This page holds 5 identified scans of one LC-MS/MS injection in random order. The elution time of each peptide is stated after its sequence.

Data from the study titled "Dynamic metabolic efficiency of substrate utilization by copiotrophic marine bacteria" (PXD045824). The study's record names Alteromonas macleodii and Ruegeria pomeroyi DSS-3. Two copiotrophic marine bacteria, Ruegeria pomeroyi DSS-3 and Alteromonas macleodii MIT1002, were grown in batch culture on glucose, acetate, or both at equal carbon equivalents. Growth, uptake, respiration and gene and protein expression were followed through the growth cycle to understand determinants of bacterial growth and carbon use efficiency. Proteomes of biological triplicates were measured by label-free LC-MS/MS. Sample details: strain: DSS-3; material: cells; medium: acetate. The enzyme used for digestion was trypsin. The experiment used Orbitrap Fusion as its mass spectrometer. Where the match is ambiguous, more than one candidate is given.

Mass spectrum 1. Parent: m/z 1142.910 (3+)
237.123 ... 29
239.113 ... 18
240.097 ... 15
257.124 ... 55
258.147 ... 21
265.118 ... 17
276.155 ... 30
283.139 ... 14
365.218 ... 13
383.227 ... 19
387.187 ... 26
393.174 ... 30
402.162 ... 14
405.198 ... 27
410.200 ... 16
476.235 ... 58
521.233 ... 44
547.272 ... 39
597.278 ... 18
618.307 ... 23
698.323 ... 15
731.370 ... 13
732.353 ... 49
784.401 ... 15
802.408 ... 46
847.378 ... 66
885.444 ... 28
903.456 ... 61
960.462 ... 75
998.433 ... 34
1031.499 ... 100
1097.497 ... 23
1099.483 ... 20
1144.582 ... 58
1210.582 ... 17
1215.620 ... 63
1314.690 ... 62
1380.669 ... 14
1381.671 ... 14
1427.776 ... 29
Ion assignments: [(237.12, "a2"), (257.12, "internal-QQ"), (258.15, "y2-H2O"), (265.12, "b2"), (276.16, "y2"), (283.14, "internal-PAN"), (383.23, "internal-PLAT"), (387.19, "y3-H2O"), (393.17, "b3"), (402.16, "internal-TGQD"), (405.20, "y3"), (476.24, "y4"), (521.23, "b4"), (547.27, "y5"), (597.28, "internal-PANWQ"), (618.31, "y6"), (698.32, "internal-PANWQT"), (731.37, "b6"), (732.35, "y7"), (784.40, "b7-H2O"), (802.41, "b7"), (847.38, "y8"), (885.44, "b8-H2O"), (903.46, "b8"), (960.46, "y9"), (1031.50, "y10"), (1144.58, "y11"), (1215.62, "y12"), (1314.69, "y13"), (1427.78, "y14")]
Peptide call: TYQQPLATPANWQTGQDVIVALALDNAAAEEK, 0.99
Elution time: 137.0 minutes

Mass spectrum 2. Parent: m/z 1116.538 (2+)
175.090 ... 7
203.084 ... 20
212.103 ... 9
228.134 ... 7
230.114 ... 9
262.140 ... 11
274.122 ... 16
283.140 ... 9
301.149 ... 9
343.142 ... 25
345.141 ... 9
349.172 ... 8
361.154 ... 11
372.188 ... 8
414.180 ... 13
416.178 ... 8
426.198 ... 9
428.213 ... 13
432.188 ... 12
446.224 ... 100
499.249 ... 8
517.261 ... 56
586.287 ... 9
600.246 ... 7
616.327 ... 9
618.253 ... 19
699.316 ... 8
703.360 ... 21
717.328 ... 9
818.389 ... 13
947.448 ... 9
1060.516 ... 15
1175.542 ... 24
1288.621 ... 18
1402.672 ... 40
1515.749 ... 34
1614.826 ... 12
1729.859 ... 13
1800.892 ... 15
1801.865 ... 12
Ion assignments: [(175.09, "a2"), (203.08, "b2"), (212.10, "internal-AAS-H2O"), (228.13, "internal-IN"), (230.11, "internal-AAS"), (262.14, "y2"), (274.12, "b3"), (301.15, "internal-AASA"), (343.14, "b4-H2O"), (345.14, "internal-SAAD"), (349.17, "y3"), (361.15, "b4"), (414.18, "b5-H2O"), (428.21, "y4-H2O"), (432.19, "b5"), (446.22, "y4"), (499.25, "y5-H2O"), (517.26, "y5"), (600.25, "b7-H2O"), (616.33, "y6"), (618.25, "b7"), (699.32, "b8-H2O"), (703.36, "y7"), (717.33, "b8"), (818.39, "y8"), (1060.52, "y10"), (1175.54, "y11"), (1288.62, "y12"), (1402.67, "y13"), (1515.75, "y14"), (1614.83, "y15"), (1729.86, "y16"), (1800.89, "y17")]
Peptide call: MAASAADVINLDLEDSVAPSDK, 0.99
Elution time: 109.8 minutes

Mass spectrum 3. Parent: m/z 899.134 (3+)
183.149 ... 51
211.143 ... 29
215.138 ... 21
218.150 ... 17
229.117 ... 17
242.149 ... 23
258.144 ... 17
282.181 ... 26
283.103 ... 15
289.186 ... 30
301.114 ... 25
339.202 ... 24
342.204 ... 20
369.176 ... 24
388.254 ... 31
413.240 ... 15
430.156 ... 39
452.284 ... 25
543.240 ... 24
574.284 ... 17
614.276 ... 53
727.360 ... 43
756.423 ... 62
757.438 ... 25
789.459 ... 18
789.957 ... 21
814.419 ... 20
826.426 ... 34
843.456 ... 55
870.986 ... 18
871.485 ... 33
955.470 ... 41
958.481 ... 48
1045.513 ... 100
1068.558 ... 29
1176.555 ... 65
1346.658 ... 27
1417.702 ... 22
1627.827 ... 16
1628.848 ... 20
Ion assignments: [(183.15, "internal-LP-CO"), (211.14, "internal-LP"), (218.15, "y2"), (229.12, "internal-VE"), (242.15, "internal-IAG"), (282.18, "internal-PIA"), (283.10, "b3-H2O"), (289.19, "y3"), (301.11, "b3"), (339.20, "internal-PIAG"), (342.20, "internal-LVE"), (369.18, "internal-PAAE"), (388.25, "y4"), (413.24, "internal-ALVE"), (430.16, "b4"), (452.28, "internal-PIAGL"), (543.24, "b5"), (614.28, "b6"), (727.36, "b7"), (756.42, "y8"), (814.42, "y17++"), (826.43, "b8"), (843.46, "y9"), (955.47, "b9"), (958.48, "y10"), (1045.51, "y11"), (1068.56, "b10"), (1176.56, "y12"), (1346.66, "y14"), (1417.70, "y15"), (1627.83, "y17")]
Peptide call: DGQELALVELPIAGLMSDSPAAEVAAK, 0.99
Elution time: 141.6 minutes

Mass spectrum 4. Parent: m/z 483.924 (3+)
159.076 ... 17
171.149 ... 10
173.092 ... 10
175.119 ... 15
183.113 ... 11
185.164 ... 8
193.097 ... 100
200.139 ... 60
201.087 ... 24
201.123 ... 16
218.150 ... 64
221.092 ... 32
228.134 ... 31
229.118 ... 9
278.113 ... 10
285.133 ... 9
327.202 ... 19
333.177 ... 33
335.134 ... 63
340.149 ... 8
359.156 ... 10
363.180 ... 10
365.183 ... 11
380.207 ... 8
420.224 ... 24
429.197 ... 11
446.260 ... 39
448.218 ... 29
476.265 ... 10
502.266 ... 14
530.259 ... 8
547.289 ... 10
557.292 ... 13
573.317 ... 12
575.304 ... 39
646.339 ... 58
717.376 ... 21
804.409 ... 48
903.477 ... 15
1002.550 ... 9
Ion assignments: [(159.08, "internal-SA"), (173.09, "internal-AE-CO"), (193.10, "a2"), (200.14, "y2-H2O"), (201.09, "internal-AE"), (201.12, "y2-NH3"), (218.15, "y2"), (221.09, "b2"), (228.13, "internal-NI"), (229.12, "internal-LD"), (278.11, "internal-YN"), (327.20, "internal-NIV"), (333.18, "y3"), (335.13, "b3"), (359.16, "internal-SAAE"), (420.22, "a4"), (429.20, "internal-AELD"), (446.26, "y4"), (448.22, "b4"), (530.26, "b5-NH3"), (547.29, "b5"), (557.29, "y5-H2O"), (575.30, "y5"), (646.34, "y6"), (717.38, "y7"), (804.41, "y8"), (903.48, "y9"), (1002.55, "y10")]
Peptide call: GYNIVVSAAELDAK, 0.99
Elution time: 95.7 minutes

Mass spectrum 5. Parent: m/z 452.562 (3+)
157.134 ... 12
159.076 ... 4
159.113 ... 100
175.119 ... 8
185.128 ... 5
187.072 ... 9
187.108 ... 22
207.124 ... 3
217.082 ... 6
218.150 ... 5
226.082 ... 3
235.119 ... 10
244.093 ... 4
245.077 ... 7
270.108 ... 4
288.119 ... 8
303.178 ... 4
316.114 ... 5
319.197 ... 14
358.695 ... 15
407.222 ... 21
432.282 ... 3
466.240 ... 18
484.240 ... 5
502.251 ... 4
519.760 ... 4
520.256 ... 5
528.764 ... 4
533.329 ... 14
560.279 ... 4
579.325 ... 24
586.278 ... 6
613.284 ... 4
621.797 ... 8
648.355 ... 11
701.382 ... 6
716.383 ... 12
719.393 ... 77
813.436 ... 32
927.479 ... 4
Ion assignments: [(157.13, "a2"), (175.12, "y1"), (185.13, "b2"), (303.18, "y2"), (316.11, "internal-ADE"), (358.70, "y5++"), (407.22, "y6++"), (466.24, "y3"), (519.76, "y8-H2O++"), (520.26, "y8-NH3++"), (528.76, "y8++"), (579.33, "y4"), (586.28, "y9++"), (613.28, "y10-NH3++"), (621.80, "y10++"), (716.38, "y5"), (813.44, "y6"), (927.48, "y7")]
Peptide call: IADENPHLYQR, 0.99
Apparently also in the isolation window: SVADTLTAK [z=2] - b2 187.11, y2 218.15, y3 319.20, y4 432.28, y5 533.33, y6 648.36, y7 719.39
Elution time: 50.7 minutes